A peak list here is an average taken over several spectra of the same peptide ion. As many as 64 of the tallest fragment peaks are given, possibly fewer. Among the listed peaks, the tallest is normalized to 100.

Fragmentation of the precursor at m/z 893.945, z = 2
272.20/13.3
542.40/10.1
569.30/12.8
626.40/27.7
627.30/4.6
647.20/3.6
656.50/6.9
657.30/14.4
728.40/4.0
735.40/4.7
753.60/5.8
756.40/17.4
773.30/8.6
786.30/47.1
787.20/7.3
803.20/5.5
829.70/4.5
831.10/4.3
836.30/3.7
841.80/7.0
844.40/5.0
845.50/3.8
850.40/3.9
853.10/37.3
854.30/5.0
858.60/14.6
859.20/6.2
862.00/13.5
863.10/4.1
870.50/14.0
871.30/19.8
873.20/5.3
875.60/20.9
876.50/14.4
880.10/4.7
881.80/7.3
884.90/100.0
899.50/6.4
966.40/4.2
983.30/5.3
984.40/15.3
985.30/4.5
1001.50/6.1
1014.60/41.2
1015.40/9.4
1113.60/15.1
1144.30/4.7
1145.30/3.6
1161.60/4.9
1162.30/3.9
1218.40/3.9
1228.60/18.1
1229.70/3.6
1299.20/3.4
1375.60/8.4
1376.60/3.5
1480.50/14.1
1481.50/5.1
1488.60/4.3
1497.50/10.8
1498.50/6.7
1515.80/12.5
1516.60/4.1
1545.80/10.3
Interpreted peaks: 272.20 = y2 +PR, 569.30 = y5 +PSI, 626.40 = y6 +G, 786.30 = y7 +C(cam), 899.50 = y8 +I, 1014.60 = y9 +D, 1113.60 = y10 +V, 1228.60 = y11 +D, 1375.60 = y12 +M(ox), 1488.60 = y13 +L, 1545.80 = y14 +G, 1001.50 = b9, 1161.60 = b10 +C(cam), 1515.80 = b14, 542.40 = b5-NH3, 657.30 = b6-NH3, 756.40 = b7-NH3, 870.50 = b8-H2O, 984.40 = b9-NH3, 773.30 = b7 or y14++, 884.90 = p-H2O++, 627.30 = y6 isotope, 787.20 = y7 isotope, 985.30 = b9-NH3 isotope, 1015.40 = y9 isotope, 1229.70 = y11 isotope, 1376.60 = y12 isotope
Putative IDs:
  QIGLM(ox)DVDIC(cam)GPSIPR - almost certain, 99%
Modifications: oxidation on M5 and carbamidomethylation on C10; Monoisotopic mass: 1785.8753 Da; Explained intensity: 61%; From protein: Cytosolic Fe-S cluster assembly factor nbp35 (nbp35, O94442)

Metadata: Source organism: Schizosaccharomyces pombe. Fragmentation technique: CID. Fragment m/z values are accurate only to about 0.5.